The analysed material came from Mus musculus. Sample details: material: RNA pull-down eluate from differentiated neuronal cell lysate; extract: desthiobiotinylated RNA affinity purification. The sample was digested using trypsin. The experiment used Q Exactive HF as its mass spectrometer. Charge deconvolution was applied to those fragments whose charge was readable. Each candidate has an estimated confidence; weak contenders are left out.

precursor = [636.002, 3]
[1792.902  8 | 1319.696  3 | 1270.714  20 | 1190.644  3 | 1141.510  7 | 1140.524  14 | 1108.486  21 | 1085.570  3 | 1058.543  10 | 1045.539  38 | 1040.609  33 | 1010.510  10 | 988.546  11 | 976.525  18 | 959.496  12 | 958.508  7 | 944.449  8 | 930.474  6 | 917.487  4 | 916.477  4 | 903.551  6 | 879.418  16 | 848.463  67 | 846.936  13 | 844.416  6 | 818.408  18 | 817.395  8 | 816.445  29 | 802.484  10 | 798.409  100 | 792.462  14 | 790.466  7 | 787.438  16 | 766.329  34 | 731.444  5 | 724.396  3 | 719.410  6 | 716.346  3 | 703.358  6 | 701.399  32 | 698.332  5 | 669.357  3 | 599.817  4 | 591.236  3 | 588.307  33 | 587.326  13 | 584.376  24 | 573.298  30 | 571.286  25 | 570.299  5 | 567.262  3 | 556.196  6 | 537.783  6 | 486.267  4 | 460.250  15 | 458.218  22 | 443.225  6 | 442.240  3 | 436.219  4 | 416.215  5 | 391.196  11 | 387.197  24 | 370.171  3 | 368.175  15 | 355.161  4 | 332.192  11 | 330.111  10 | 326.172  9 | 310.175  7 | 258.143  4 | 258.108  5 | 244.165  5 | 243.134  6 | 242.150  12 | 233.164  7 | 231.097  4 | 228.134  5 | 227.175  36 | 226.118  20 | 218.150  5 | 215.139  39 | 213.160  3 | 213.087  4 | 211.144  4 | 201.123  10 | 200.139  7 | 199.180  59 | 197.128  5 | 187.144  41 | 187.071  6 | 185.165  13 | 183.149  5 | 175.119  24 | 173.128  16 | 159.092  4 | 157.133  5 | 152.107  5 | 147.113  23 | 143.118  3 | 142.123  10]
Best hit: LTEDKETLQFLQQNAK - near certain, 99%
Modified residues: none
Calculated mass: 1904.9844 Da
Explained intensity: 31%
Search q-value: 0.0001
Source protein: Gamma-tubulin complex component 2 (Tubgcp2, Q921G8)
Location: 88-103
Species: Mus musculus
Order not shown by the fragments: E3-D4
Interpreted peaks:
y1: 147.11
a2: 187.14
b2-H2O: 197.13
y2-H2O: 200.14
y2-NH3: 201.12
b2: 215.14
y2: 218.15
b3-H2O: 326.17
y3: 332.19
y7-NH3++: 416.22
y4-H2O: 442.24
y4-NH3: 443.23
y4: 460.25
y5-NH3: 571.29
y5: 588.31
b6-H2O: 698.33
y6: 701.40
b6: 716.35
y12++: 724.40
b7: 817.40
y7: 848.46
b8: 930.47
y8-NH3: 959.50
y8: 976.53
b9: 1058.54
y10: 1190.64
y11: 1319.70
y15: 1792.90